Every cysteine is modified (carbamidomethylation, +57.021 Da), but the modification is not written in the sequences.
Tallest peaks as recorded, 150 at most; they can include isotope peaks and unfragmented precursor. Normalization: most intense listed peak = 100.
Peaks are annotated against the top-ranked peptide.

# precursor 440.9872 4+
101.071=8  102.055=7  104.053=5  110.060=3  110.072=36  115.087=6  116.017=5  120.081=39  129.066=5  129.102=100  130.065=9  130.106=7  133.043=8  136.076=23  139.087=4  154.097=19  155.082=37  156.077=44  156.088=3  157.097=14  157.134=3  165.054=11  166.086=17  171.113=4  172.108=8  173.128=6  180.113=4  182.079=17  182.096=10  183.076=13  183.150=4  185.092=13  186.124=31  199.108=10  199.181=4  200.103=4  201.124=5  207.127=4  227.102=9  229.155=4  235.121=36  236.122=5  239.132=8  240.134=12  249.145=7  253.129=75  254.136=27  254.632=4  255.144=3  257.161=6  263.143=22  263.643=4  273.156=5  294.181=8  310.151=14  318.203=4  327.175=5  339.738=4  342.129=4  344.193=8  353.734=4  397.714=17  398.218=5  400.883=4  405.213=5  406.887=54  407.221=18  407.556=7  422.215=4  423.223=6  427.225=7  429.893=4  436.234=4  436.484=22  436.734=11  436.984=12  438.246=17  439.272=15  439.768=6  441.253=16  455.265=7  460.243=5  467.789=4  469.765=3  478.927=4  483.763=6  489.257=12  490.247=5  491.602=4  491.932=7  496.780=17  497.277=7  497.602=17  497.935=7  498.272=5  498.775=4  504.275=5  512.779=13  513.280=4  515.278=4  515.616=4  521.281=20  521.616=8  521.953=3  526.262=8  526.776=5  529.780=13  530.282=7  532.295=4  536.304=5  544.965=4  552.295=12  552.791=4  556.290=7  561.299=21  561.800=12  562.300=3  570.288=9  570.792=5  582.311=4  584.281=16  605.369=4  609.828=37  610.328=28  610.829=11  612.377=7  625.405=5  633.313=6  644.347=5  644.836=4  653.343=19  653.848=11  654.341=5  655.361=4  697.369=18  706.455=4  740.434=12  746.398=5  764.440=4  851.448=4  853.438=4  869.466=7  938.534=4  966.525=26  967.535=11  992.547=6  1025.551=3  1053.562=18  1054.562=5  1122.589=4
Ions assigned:
- a(1), 101.071
- imm. E, 102.055
- imm. H, 110.072
- int(AG), 129.066
- y(1), 156.077
- int(SP-CO), 157.097
- a(2), 172.108
- b(2)-NH3, 183.076
- int(SP), 185.092
- int(GK), 186.124
- int(PE-CO), 199.108
- b(2), 200.103
- int(PE), 227.102
- y(2)-H2O, 235.121
- y(2)-H2O iso1, 236.122
- y(2), 253.129
- int(GKS-H2O), 255.144
- int(AGK), 257.161
- b(6)-H2O++, 263.143
- b(6)-H2O++ iso1, 263.643
- int(GKS), 273.156
- b(4)-H2O, 310.151
- y(5)++, 318.203
- int(PED), 342.129
- int(AGKS), 344.193
- y(10)+++, 406.887
- y(10)+++ iso1, 407.221
- y(10)+++ iso2, 407.556
- p-H2O++++, 436.484
- p-NH3++++, 436.734
- p-NH3++++ iso1, 436.984
- b(5)-H2O, 438.246
- b(10)-H2O++, 490.247
- y(8)++, 496.780
- y(8)++ iso1, 497.277
- y(13)+++, 497.602
- y(13)+++ iso1, 497.935
- y(13)+++ iso2, 498.272
- y(14)+++, 521.281
- y(14)+++ iso1, 521.616
- y(14)+++ iso2, 521.953
- b(6)-NH3, 526.262
- y(15)+++, 544.965
- y(9)-H2O++, 552.295
- y(9)-H2O++ iso1, 552.791
- y(9)++, 561.299
- y(9)++ iso1, 561.800
- y(9)++ iso2, 562.300
- y(10)++, 609.828
- y(10)++ iso1, 610.328
- y(10)++ iso2, 610.829
- b(12)-NH3++, 633.313
- y(11)-NH3++, 644.836
- y(11)++, 653.343
- y(11)++ iso1, 653.848
- b(14)-NH3++, 746.398
- y(6), 764.440
- y(8), 992.547
Peptide call: QAAGKSPEDLERLLPH
Confidence in the match: high
Modifications: none | Chemical formula: C76H125N23O25 | Monoisotopic mass: 1759.9217 Da | Mass error: -1.1 ppm | Share of listed intensity explained: 49% | Cleavages seen: 11 of 15 | Protein match: Glucose-6-phosphate isomerase (GPI, P06744) | Position in protein: 450-465 | Residues whose order the peaks leave open: G4-K5, D9-L10, R12-L14

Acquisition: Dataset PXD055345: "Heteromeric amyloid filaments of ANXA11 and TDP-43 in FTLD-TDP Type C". The sample under study is from Homo sapiens. The proteins underwent chymotrypsin digestion. The instrument was Q Exactive Plus, and the fragmentation method was HCD.